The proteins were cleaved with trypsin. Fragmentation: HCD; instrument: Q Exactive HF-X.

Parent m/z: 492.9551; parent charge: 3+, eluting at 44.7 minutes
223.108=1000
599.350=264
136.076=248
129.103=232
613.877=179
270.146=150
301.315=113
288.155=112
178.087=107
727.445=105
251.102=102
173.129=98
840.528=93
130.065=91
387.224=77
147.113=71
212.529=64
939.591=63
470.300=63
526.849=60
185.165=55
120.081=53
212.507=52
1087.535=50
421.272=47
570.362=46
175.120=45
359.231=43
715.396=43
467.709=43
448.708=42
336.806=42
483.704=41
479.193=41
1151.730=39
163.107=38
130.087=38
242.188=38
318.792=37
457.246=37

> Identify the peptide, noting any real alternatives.
SYSSIVLKPQNIK
Match probability: 0.99

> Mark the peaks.
* 147.113 = y1
* 599.350 = y5
* 727.445 = y6
* 840.528 = y7
* 939.591 = y8
* 470.300 = y8²⁺
* 526.849 = y9²⁺
* 570.362 = y10²⁺
* 613.877 = y11²⁺
* 251.102 = b2
* 129.103 = y1-H2O
* 130.087 = y1-NH3
* 242.188 = y2-H2O
* 223.108 = a2
* 270.146 = internal SSI-H2O
* 288.155 = internal SSI
* 387.224 = internal SSIV
* 136.076 = imm. Y